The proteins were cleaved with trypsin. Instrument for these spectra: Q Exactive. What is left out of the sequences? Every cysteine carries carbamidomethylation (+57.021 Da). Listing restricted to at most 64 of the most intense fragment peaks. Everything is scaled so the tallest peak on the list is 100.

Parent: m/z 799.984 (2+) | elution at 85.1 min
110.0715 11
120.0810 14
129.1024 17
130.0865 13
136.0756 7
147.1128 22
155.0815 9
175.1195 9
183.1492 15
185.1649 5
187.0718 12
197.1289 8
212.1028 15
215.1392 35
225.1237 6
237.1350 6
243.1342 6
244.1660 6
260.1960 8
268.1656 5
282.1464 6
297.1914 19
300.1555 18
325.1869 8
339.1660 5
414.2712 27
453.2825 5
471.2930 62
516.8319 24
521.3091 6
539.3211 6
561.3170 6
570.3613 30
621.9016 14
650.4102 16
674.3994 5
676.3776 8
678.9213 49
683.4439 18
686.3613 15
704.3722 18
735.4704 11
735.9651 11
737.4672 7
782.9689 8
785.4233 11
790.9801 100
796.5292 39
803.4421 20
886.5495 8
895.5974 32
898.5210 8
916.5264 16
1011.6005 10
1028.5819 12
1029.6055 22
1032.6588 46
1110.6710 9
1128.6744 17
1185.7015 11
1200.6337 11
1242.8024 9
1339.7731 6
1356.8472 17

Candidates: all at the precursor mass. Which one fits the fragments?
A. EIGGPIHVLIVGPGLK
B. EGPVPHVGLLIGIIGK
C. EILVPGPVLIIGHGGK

The answer is A.

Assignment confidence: 99%
Annotation: 110.0715 imm. H; 129.1024 y1-H2O; 130.0865 y1-NH3; 147.1128 y1; 155.0815 int. GP; 212.1028 int. GGP; 215.1392 a2; 225.1237 b2-H2O; 237.1350 int. HV; 243.1342 b2; 260.1960 y2; 268.1656 int. GPI; 282.1464 b3-H2O; 300.1555 b3; 325.1869 int. IGGP; 339.1660 b4-H2O; 414.2712 y4; 471.2930 y5; 516.8319 y10++; 570.3613 y6; 621.9016 y12++; 650.4102 y13++; 676.3776 a7; 678.9213 y14++; 683.4439 y7; 686.3613 b7-H2O; 704.3722 b7; 735.4704 y15++; 785.4233 b8-H2O; 790.9801 precursor-H2O++; 796.5292 y8; 803.4421 b8; 895.5974 y9; 898.5210 b9-H2O; 916.5264 b9; 1011.6005 b10-H2O; 1029.6055 b10; 1032.6588 y10; 1110.6710 b11-H2O; 1128.6744 b11; 1185.7015 b12; 1242.8024 y12; 1339.7731 b14; 1356.8472 y14